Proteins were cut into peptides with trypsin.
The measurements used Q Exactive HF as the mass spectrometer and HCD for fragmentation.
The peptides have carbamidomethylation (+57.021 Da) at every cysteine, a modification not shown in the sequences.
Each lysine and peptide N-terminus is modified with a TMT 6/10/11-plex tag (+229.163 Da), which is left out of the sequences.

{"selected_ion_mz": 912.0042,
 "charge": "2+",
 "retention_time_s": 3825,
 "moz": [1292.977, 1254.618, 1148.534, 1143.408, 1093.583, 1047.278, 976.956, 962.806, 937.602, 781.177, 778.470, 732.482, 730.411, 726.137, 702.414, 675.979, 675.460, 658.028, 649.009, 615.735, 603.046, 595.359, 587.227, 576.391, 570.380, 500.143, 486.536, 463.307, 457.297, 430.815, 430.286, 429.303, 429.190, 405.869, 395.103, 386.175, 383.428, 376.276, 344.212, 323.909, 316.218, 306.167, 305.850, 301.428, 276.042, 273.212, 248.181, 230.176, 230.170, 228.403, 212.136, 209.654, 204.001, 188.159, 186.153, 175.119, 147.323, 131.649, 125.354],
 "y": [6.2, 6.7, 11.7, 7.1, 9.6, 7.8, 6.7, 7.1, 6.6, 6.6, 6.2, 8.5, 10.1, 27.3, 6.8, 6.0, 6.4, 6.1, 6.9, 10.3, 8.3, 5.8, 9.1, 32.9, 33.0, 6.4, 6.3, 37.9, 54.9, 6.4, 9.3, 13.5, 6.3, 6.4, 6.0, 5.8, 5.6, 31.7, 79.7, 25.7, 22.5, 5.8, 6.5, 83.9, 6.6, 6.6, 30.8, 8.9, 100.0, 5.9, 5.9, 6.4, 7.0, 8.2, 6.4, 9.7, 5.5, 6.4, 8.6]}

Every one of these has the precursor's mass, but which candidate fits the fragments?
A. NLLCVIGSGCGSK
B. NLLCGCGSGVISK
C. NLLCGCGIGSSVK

The answer is B.

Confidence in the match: confident, 99%
Assigned peaks:
376.28 y1
463.31 y2
576.39 y3
675.46 y4
732.48 y5
1093.58 y9
344.21 b1
457.30 b2
570.38 b3
730.41 b4
1148.53 b9
316.22 a1
429.30 a2
702.41 a4
230.17 whole tag